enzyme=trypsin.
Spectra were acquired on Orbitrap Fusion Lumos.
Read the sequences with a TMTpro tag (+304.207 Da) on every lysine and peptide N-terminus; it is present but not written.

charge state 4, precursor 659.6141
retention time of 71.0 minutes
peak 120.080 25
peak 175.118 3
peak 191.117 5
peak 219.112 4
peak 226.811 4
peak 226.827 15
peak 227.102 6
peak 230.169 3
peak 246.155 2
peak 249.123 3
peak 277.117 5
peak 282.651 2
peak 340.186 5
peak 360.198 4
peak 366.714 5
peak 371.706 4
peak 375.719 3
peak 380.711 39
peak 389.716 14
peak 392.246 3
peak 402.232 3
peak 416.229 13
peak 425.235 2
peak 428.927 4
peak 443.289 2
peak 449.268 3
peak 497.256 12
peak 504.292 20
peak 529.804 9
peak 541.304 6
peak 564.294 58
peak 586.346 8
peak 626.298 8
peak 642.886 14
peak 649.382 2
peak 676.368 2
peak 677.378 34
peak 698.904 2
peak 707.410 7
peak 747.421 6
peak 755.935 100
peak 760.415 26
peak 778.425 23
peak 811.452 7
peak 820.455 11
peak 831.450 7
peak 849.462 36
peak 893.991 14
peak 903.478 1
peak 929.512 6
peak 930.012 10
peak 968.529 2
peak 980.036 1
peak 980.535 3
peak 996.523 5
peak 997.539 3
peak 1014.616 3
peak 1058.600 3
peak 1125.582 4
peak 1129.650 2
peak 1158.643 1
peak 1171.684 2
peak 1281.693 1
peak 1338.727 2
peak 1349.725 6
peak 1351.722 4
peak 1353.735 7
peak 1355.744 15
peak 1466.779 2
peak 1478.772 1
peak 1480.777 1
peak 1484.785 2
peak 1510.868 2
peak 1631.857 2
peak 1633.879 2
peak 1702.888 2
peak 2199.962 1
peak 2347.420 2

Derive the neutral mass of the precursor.
Result 2634.427 Da; calc: (m/z − 1.00728) × 4.

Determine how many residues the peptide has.
Length: 18 residues.

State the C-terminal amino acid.
R = arginine.

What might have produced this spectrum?
SGDLTAFEPELLKEHNAR [firm, 99%]

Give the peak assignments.
175.118  y1
246.155  y2
360.198  y3
497.256  y4
626.298  y5
1058.600  y6
529.804  y6^2+
1171.684  y7
586.346  y7^2+
642.886  y8^2+
428.927  y8^3+
707.410  y9^2+
1510.868  y10
755.935  y10^2+
504.292  y10^3+
820.455  y11^2+
893.991  y12^2+
929.512  y13^2+
980.036  y14^2+
392.246  b1
449.268  b2
564.294  b3
677.378  b4
778.425  b5
849.462  b6
996.523  b7
1125.582  b8
747.421  y10-NH3^2+
811.452  y11-H2O^2+
760.415  b5-H2O
831.450  b6-H2O
649.382  a4
968.529  a7
191.117  int(AF-CO)
219.112  int(AF)
227.102  int(EP)
249.123  int(FE-CO)
277.117  int(FE)
340.186  int(PEL)
1014.616  int(PELLKE)
120.080  Imm-F
930.012  y13^2+ 13C

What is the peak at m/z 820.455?
The peak at m/z 820.455 is assigned to y11^2+, which represents the last 11 residues (EPELLKEHNAR), charge 2+.

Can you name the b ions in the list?
b1, b2, b3, b4, b5, b6, b7 and b8.